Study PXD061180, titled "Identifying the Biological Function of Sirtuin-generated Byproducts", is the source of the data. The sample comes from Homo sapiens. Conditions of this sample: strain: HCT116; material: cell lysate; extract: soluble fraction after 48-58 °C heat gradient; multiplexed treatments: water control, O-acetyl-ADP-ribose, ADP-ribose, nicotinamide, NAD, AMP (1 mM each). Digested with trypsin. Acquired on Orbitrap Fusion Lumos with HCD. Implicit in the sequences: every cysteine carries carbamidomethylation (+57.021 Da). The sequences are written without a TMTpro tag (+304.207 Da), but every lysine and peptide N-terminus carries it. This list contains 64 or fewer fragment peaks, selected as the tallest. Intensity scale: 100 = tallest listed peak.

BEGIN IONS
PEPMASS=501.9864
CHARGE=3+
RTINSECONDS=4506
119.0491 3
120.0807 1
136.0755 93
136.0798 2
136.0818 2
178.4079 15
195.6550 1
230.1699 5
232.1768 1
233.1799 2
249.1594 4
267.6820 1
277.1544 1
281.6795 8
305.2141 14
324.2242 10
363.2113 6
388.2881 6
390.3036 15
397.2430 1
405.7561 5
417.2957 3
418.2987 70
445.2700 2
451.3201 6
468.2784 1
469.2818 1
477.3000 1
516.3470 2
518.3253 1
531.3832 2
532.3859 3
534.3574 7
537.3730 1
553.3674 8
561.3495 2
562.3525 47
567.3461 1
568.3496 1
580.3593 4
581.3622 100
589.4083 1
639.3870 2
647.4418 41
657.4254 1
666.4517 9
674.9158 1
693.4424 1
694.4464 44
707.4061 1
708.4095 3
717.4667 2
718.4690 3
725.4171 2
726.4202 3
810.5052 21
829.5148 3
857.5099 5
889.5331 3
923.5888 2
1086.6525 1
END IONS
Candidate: IYLYLT(-18.01)K, probability 90%
Modifications: dehydration on T6
Elemental formula: C62[13C]14H120N10[15N]4O16
Monoisotopic mass: 1502.9358 Da
Mass error: +1.1 ppm
Share of listed intensity explained: 76%
Bond coverage: 6 of 6
From protein: Glycine--tRNA ligase (GARS1, P41250)
Species: Homo sapiens
Stretches of unproven order: none
Fragment assignments:
451.32  y1
534.36  y2
267.68  y2++
647.44  y3
324.22  y3++
810.51  y4
405.76  y4++
923.59  y5
1086.65  y6
418.30  b1
581.36  b2
694.45  b3
857.51  b4
516.35  y2-H2O
397.24  y4-NH3++
390.30  a1
553.37  a2
666.45  a3
829.51  a4
249.16  internal YL-CO
277.15  internal YL
136.08  immonium Y
305.21  tag ion